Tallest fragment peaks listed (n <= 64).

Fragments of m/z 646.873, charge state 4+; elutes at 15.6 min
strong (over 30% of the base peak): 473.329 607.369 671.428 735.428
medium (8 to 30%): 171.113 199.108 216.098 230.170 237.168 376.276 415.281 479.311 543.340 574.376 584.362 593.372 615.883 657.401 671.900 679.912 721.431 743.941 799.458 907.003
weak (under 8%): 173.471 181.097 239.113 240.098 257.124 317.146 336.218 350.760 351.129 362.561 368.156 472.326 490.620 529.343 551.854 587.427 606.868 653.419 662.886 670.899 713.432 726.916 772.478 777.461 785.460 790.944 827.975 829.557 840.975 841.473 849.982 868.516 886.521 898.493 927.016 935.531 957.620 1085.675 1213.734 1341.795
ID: [TMT6plex]-K[TMT6plex]LEQQQQQQTNTPTPK[TMT6plex] (confidence 0.99)
Elemental formula: C103[13C]12H193N28[15N]3O35
Calculated mass: 2583.4589 Da
Bonds covered: 15 of 15
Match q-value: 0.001
Protein: Putative transcription elongation factor (CTHT_0060860, G0SF55)
Location: 92-107
Precursor neutral mass: 2583.463 Da
Residues the ladder does not order: none
Peak annotations: 171.113 = int. TP-CO; 181.097 = int. TP-H2O; 199.108 = int. TP; 216.098 = int. TN; 230.170 = tag ion; 237.168 = y2++; 257.124 = int. QQ; 317.146 = int. TNT; 336.218 = y4++; 350.760 = b2++; 376.276 = y1; 415.281 = b3++; 473.329 = y2; 479.311 = b4++; 543.340 = b5++; 574.376 = y3; 587.427 = b1; 607.369 = b6++; 653.419 = y4-H2O; 662.886 = b7-NH3++; 671.428 = y4; 726.916 = b8-NH3++; 735.428 = b8++; 772.478 = y5; 790.944 = b9-NH3++; 799.458 = b9++; 829.557 = b3; 840.975 = b10-H2O++; 841.473 = b10-NH3++; 849.982 = b10++; 868.516 = y6-H2O; 886.521 = y6; 898.493 = b11-NH3++; 907.003 = b11++; 957.620 = b4; 1085.675 = b5; 1213.734 = b6; 1341.795 = b7

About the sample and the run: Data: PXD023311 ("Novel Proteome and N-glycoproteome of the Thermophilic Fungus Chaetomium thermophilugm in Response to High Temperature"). The sample was taken from Thermochaetoides thermophila. Conditions of this sample: strain: CGMCC 3.17990; material: mycelium; medium: CCM medium; time: 3 days growth; temperature: 30, 50 and 55 °C mixed in one TMT set; fraction: 2. Cleaved with trypsin. Acquired on Q Exactive Plus with HCD.